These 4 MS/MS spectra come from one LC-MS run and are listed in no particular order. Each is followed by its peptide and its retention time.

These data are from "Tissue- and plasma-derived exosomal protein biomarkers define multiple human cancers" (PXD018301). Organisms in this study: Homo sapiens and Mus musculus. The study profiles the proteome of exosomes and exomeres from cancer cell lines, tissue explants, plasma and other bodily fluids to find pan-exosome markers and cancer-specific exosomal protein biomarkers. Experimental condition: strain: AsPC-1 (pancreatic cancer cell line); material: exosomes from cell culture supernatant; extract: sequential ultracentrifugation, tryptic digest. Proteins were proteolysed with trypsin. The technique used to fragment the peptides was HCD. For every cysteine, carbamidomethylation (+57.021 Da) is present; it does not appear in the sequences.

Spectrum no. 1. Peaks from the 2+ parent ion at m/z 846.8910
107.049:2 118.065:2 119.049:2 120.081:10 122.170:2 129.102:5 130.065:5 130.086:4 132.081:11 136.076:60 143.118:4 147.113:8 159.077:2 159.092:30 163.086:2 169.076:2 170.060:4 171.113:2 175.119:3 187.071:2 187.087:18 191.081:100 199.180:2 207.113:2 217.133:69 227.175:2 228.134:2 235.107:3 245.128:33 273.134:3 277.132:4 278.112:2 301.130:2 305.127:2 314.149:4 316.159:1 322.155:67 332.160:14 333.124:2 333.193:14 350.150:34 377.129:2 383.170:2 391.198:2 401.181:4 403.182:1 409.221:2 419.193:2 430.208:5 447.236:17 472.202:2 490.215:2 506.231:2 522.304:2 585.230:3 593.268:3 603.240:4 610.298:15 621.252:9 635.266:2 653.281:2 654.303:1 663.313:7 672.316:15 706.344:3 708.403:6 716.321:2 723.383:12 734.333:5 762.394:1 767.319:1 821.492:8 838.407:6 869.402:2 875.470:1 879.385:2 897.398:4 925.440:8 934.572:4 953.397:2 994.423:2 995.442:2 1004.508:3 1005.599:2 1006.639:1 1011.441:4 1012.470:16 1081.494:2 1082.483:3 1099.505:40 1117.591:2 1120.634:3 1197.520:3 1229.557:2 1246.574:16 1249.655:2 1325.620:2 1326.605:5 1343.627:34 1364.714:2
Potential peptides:
  YWPFSSSDLYNWK: very high, 98%
Identified fragments:
| m/z | ion |
|---|---|
| 120.081 | Imm-F |
| 129.102 | y1-H2O |
| 130.086 | y1-NH3 |
| 136.076 | Imm-Y |
| 147.113 | y1 |
| 159.092 | Imm-W |
| 207.113 | FS-CO internal |
| 217.133 | PF-CO internal |
| 235.107 | FS internal |
| 245.128 | PF internal |
| 273.134 | NW-CO internal |
| 278.112 | YN internal |
| 301.130 | NW internal |
| 314.149 | PFS-H2O internal |
| 322.155 | a2 |
| 332.160 | PFS internal |
| 333.193 | y2 |
| 350.150 | b2 |
| 377.129 | SSSD internal |
| 391.198 | LYN internal |
| 403.182 | SSDL internal |
| 419.193 | PFSS internal |
| 430.208 | y3-NH3 |
| 447.236 | y3 |
| 593.268 | y4-NH3 |
| 610.298 | y4 |
| 621.252 | PFSSSD internal |
| 663.313 | y11-H2O²⁺ |
| 672.316 | y11²⁺ |
| 723.383 | y5 |
| 838.407 | y6 |
| 925.440 | y7 |
| 995.442 | y8-NH3 |
| 1012.470 | y8 |
| 1081.494 | y9-H2O |
| 1082.483 | y9-NH3 |
| 1099.505 | y9 |
| 1229.557 | y10-NH3 |
| 1246.574 | y10 |
| 1325.620 | y11-H2O |
| 1326.605 | y11-NH3 |
| 1343.627 | y11 |
Elution time: 71.2 minutes

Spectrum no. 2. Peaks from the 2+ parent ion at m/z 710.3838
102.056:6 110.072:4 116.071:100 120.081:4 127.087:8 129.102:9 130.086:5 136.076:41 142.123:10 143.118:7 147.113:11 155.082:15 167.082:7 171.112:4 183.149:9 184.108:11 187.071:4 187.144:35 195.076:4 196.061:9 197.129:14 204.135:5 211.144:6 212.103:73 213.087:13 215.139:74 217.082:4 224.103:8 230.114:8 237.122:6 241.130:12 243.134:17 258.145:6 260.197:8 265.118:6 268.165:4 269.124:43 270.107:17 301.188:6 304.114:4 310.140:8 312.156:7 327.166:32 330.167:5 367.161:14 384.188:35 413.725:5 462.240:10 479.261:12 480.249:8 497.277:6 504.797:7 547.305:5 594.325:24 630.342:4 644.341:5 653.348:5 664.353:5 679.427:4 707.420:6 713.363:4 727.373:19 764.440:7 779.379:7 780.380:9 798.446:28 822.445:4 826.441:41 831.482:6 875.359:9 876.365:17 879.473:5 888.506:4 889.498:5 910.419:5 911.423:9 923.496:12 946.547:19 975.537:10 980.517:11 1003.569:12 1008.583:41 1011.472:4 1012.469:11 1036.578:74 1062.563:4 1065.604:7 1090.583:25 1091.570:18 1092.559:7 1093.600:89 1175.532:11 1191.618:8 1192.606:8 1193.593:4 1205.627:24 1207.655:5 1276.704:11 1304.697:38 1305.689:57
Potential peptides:
  ITDSGPRVPIGPNP: very high, 99%
Identified fragments:
| m/z | ion |
|---|---|
| 116.071 | y1 |
| 127.087 | GP-CO internal |
| 143.118 | IG-CO internal |
| 155.082 | GP internal |
| 171.112 | IG internal |
| 183.149 | PI-CO internal |
| 187.144 | a2 |
| 197.129 | b2-H2O |
| 211.144 | PI internal |
| 212.103 | y2-H2O |
| 213.087 | y2-NH3 |
| 215.139 | b2 |
| 217.082 | TD internal |
| 230.114 | y2 |
| 268.165 | PIG internal |
| 269.124 | GPN internal |
| 304.114 | TDS internal |
| 310.140 | y3-NH3 |
| 312.156 | b3-H2O |
| 327.166 | y3 |
| 330.167 | b3 |
| 367.161 | y4-NH3 |
| 384.188 | y4 |
| 413.725 | b8²⁺ |
| 479.261 | PIGPN internal |
| 480.249 | y5-NH3 |
| 497.277 | y5 |
| 547.305 | b11²⁺ |
| 594.325 | y6 |
| 644.341 | b13-NH3²⁺ |
| 727.373 | b7 |
| 798.446 | a8 |
| 826.441 | b8 |
| 923.496 | b9 |
| 946.547 | y9 |
| 1003.569 | y10 |
| 1008.583 | a10 |
| 1036.578 | b10 |
| 1065.604 | a11 |
| 1093.600 | b11 |
| 1205.627 | y12 |
| 1276.704 | a13 |
| 1304.697 | b13 |
Elution time: 36.9 minutes

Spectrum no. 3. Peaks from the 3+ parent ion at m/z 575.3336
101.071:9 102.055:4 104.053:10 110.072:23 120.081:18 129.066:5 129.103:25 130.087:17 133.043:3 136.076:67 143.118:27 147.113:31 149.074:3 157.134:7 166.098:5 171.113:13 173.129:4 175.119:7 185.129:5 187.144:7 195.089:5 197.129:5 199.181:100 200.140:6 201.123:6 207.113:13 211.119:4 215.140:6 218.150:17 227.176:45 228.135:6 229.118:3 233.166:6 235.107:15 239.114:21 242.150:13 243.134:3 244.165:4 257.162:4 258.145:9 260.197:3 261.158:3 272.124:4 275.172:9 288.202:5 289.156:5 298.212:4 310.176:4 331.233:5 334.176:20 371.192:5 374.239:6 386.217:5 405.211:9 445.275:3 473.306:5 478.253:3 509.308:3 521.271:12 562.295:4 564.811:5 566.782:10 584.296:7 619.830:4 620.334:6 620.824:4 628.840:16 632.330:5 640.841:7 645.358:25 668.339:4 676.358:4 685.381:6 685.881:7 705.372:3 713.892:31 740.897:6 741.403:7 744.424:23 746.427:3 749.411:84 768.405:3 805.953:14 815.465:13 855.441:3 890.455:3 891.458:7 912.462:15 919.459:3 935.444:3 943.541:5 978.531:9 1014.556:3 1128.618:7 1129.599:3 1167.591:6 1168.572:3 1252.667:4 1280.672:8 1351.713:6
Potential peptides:
  LLAGLQNAGRSPTNLAK: very high, 99%
Identified fragments:
| m/z | ion |
|---|---|
| 101.071 | Imm-Q |
| 129.103 | y1-H2O |
| 130.087 | y1-NH3 |
| 147.113 | y1 |
| 199.181 | a2 |
| 200.140 | y2-H2O |
| 201.123 | y2-NH3 |
| 218.150 | y2 |
| 227.176 | b2 |
| 242.150 | LAG internal |
| 298.212 | b3 |
| 331.233 | y3 |
| 445.275 | y4 |
| 564.811 | y11²⁺ |
| 619.830 | y12-H2O²⁺ |
| 620.334 | y12-H2O²⁺ iso1 |
| 628.840 | y12²⁺ |
| 685.381 | y13²⁺ |
| 685.881 | y13²⁺ iso1 |
| 705.372 | y14-NH3²⁺ |
| 713.892 | y14²⁺ |
| 740.897 | y15-NH3²⁺ |
| 741.403 | y15-NH3²⁺ iso1 |
| 749.411 | y15²⁺ |
| 805.953 | y16²⁺ |
| 943.541 | y9 |
| 1128.618 | y11 |
Elution time: 37.2 minutes

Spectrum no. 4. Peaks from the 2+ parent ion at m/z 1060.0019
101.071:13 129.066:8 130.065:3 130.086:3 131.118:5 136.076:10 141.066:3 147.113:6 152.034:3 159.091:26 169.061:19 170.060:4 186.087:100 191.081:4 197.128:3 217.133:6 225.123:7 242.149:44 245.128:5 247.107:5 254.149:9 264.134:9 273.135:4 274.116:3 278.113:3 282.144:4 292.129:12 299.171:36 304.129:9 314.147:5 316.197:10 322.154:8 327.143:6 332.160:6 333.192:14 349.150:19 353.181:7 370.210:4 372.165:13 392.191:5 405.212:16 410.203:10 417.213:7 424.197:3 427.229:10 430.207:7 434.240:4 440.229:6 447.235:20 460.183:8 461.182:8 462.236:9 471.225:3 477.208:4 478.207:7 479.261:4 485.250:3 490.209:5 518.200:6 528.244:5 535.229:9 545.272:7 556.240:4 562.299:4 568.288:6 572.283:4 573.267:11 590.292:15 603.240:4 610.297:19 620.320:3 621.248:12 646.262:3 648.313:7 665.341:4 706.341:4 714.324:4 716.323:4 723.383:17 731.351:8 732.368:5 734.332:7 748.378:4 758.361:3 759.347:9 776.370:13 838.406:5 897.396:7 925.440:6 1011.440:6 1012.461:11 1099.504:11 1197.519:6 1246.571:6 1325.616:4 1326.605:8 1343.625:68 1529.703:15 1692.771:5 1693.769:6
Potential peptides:
  GQLQYWPFSSSDLYNWK: very high, 99%
Identified fragments:
| m/z | ion |
|---|---|
| 101.071 | Imm-Q |
| 130.086 | y1-NH3 |
| 136.076 | Imm-Y |
| 147.113 | y1 |
| 159.091 | Imm-W |
| 169.061 | b2-NH3 |
| 186.087 | b2 |
| 217.133 | PF-CO internal |
| 242.149 | QL internal |
| 245.128 | PF internal |
| 264.134 | QY-CO internal |
| 278.113 | YN internal |
| 282.144 | b3-NH3 |
| 292.129 | QY internal |
| 299.171 | b3 |
| 314.147 | PFS-H2O internal |
| 332.160 | PFS internal |
| 333.192 | y2 |
| 370.210 | QLQ internal |
| 405.212 | LQY internal |
| 410.203 | b4-NH3 |
| 427.229 | b4 |
| 430.207 | y3-NH3 |
| 447.235 | y3 |
| 478.207 | QYW internal |
| 562.299 | a5 |
| 572.283 | b5-H2O |
| 573.267 | b5-NH3 |
| 590.292 | b5 |
| 610.297 | y4 |
| 621.248 | PFSSSD internal |
| 723.383 | y5 |
| 748.378 | a6 |
| 758.361 | b6-H2O |
| 759.347 | b6-NH3 |
| 776.370 | b6 |
| 838.406 | y6 |
| 925.440 | y7 |
| 1099.504 | y9 |
| 1246.571 | y10 |
| 1325.616 | y11-H2O |
| 1326.605 | y11-NH3 |
| 1343.625 | y11 |
| 1529.703 | y12 |
| 1692.771 | y13 |
| 1693.769 | y13 iso1 |
Elution time: 72.4 minutes